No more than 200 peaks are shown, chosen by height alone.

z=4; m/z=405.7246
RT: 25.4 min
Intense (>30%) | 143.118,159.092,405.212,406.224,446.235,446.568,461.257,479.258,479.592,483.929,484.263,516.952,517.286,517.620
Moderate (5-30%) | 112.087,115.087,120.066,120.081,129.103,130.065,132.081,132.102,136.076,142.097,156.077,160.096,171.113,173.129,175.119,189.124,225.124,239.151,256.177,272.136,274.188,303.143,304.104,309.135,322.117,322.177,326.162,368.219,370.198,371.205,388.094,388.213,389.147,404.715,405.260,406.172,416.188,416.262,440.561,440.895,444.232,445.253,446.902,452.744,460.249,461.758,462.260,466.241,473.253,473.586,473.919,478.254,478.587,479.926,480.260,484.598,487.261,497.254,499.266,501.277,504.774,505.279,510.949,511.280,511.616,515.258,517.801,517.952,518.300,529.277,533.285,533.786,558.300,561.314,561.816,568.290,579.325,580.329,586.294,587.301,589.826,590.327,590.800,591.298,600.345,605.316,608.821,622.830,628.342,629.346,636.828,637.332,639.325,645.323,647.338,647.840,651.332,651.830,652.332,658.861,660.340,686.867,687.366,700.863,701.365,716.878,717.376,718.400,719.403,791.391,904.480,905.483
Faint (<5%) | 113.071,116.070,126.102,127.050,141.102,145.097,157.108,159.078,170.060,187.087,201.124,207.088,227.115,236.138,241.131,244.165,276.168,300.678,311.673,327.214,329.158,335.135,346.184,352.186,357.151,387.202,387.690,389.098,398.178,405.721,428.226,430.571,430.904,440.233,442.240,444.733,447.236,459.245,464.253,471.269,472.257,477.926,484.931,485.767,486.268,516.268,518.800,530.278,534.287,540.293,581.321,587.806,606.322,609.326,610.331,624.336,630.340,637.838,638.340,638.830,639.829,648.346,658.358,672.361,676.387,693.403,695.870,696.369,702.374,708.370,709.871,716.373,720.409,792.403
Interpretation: AVRDGSLWRYRAGL
Probability correct: 99%
Precursor mass error: +0.1 ppm
Bonds covered: 12 of 13
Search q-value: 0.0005
Source protein: Extracellular superoxide dismutase [Cu-Zn] (SOD3, P08294)
Position in protein: 150-163
Identified fragments: y1 +L 132.102, y2 +G 189.124, y4 +RA 416.262, y5 +Y 579.325, y6^2+ +R 368.219, y7^2+ +W 461.257, y8^2+ +L 517.801, y9^2+ +S 561.314, y10^2+ +G 589.826, y11^2+ +D 647.338, y12^3+ +R 483.929, y13^3+ +V 516.952, b2 +AV 171.113, b3 +R 327.214, b4 +D 442.240, b5 +G 499.266, b6 +S 586.294, b12^3+ 477.926, y6-NH3 718.400, y7-NH3 904.480, y7-NH3^2+ 452.744, y11-NH3^2+ 638.830, y12-NH3^2+ 716.878, b5-H2O^2+ 241.131, b6-H2O 568.290, a2 143.118, a5 471.269, a6 558.300, SL-CO internal 173.129, SL internal 201.124, VR internal 256.177, RD internal 272.136, RDG internal 329.158, VRD internal 371.205, SLW internal 387.202, RDGS internal 416.188, VRDG internal 428.226, Imm-R-NH3 112.087, Imm-Y 136.076, Imm-W 159.092, Imm-W isotope 160.096, y7^2+ isotope 461.758, y7^2+ 2nd isotope 462.260, y12^3+ isotope 484.263, y12^3+ 2nd isotope 484.598, y12^3+ 3rd isotope 484.931, y13^3+ isotope 517.286, y13^3+ 2nd isotope 517.620, y13^3+ 3rd isotope 517.952, y8^2+ isotope 518.300, y8^2+ 2nd isotope 518.800, y9^2+ isotope 561.816, y5 isotope 580.329, y10^2+ isotope 590.327, y11^2+ isotope 647.840, y11^2+ 2nd isotope 648.346, y12-NH3^2+ isotope 717.376, y6-NH3 isotope 719.403, y6-NH3 2nd isotope 720.409, y7-NH3 isotope 905.483

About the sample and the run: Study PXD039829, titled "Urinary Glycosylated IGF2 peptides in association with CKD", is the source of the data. Sample origin: Homo sapiens. Sample conditions: material: urine; method: CE-MS/MS, Orbitrap Velos, positive mode, HCD. The analysis was done without digesting the sample with a protease.